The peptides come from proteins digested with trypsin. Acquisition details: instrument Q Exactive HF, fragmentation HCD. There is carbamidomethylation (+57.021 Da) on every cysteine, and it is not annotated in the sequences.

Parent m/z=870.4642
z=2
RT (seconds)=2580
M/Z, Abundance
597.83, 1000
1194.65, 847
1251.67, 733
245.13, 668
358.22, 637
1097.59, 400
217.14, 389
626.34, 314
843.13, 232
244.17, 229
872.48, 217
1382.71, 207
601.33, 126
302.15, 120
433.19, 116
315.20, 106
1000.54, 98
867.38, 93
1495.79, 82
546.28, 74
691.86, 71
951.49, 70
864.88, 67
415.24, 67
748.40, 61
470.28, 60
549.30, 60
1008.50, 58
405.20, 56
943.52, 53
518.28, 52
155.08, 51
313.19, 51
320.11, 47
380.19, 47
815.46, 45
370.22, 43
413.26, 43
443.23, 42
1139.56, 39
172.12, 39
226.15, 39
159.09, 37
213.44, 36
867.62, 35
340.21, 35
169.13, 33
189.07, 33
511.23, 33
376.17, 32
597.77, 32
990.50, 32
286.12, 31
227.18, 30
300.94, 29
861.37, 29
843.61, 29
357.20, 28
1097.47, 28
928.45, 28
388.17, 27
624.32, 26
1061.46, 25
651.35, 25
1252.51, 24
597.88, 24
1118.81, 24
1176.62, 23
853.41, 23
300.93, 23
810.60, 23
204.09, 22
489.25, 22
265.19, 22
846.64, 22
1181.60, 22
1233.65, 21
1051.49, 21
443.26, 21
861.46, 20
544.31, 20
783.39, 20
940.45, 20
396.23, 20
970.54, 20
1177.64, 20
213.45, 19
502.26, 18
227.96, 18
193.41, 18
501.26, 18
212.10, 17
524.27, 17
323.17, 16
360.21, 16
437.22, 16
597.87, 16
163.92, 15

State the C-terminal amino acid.
Lysine, i.e. K.

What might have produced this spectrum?
1. MILMGPPGAGK(hib)GTQAPK - 0.90

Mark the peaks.
244.17 -> y2; 315.20 -> y3; 443.26 -> y4; 544.31 -> y5; 601.33 -> y6; 815.46 -> y7; 872.48 -> y8; 943.52 -> y9; 1000.54 -> y10; 1097.59 -> y11; 549.30 -> y11++; 1194.65 -> y12; 597.83 -> y12++; 1251.67 -> y13; 626.34 -> y13++; 1382.71 -> y14; 691.86 -> y14++; 1495.79 -> y15; 748.40 -> y15++; 245.13 -> b2; 358.22 -> b3; 489.25 -> b4; 546.28 -> b5; 226.15 -> y2-H2O; 1233.65 -> y13-H2O; 340.21 -> b3-H2O; 217.14 -> a2; 518.28 -> a5; 861.46 -> parent-H2O++; 155.08 -> int. GP; 189.07 -> int. MG; 227.18 -> int. IL; 286.12 -> int. MGP; 302.15 -> int. LMG; 323.17 -> int. PPGA; 380.19 -> int. PPGAG; 415.24 -> int. ILMG